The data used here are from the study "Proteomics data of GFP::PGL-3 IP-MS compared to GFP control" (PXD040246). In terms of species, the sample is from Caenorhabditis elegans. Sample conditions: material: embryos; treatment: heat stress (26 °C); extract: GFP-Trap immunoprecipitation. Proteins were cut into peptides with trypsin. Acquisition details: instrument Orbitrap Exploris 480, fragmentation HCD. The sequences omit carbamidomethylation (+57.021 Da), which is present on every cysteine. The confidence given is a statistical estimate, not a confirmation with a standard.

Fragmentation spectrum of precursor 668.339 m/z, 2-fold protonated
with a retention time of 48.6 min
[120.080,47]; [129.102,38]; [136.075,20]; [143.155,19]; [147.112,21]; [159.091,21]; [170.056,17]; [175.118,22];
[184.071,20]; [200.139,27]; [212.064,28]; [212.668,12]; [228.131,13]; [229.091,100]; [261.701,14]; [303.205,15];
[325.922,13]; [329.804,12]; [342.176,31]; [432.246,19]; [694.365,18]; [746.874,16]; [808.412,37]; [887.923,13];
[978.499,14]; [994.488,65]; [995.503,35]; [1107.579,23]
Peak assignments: y1 147.112 | y3 303.205 | y4 432.246 | y6 694.365 | y7 808.412 | y8 994.488 | y9 1107.579 | b2 229.091 | b3 342.176 | y1-H2O 129.102 | b2-NH3 212.064 | int(NI-CO) 200.139 | int(NI) 228.131 | immonium Y 136.075 | immonium W 159.091
Suggested sequence: NNIWNYVEGVK, probability 99%
Modified residues: none; Chemical formula: C61H90N16O18; Bond coverage: 7 of 10; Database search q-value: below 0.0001; Protein match: Peptidase M20 dimerisation domain-containing protein (pes-9, O18000); Location: 451-461; Precursor neutral mass: 1334.663 Da; Order not fixed by the main ion series: Y6-V7, G9-V10